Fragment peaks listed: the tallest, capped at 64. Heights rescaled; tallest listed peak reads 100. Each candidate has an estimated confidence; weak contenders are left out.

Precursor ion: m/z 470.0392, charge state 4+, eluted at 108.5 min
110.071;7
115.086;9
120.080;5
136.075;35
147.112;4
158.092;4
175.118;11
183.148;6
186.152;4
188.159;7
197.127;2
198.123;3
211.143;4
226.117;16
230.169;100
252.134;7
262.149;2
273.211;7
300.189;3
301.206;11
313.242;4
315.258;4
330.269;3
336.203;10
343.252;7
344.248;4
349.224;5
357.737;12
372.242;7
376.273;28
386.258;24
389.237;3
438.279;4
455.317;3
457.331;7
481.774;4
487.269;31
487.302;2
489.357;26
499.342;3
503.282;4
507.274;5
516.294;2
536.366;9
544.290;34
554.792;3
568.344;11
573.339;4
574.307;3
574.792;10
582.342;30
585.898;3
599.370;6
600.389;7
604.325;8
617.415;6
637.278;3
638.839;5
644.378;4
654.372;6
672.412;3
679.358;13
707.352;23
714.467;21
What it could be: {"(tmt)-AADGYVK(tmt)PQIK(tmt)": 0.99}
PTMs: a TMT 6/10/11-plex tag on the N-terminus, a TMT 6/10/11-plex tag on K7 and a TMT 6/10/11-plex tag on K11 | Explained intensity: 67% | Bond coverage: 10 of 10 | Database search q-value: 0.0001 | Precursor neutral mass: 1876.128 Da | Order not shown by the fragments: none
Fragment ions:
mz,ion
230.169,tag ion
136.075,imm(Y)
544.290,b4
487.269,b3
582.342,b7^2
376.273,y1
489.357,y2
707.352,b5
714.467,y4
226.117,internal PQ
679.358,a5
357.737,y4^2
301.206,b1
536.366,y5^2
273.211,a1
372.242,b2
457.331,internal VK(tmt)
600.389,y3-17
617.415,y3
349.224,y4-17^2
344.248,a2
573.339,b7-18^2
585.898,y6^2
455.317,internal K(tmt)P
198.123,internal PQ-28
516.294,a4

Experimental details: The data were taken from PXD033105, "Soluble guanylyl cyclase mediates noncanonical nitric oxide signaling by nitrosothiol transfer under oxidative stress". The study's record names Mus musculus and Rattus norvegicus. The digesting enzyme was trypsin. Instrument: Q Exactive HF.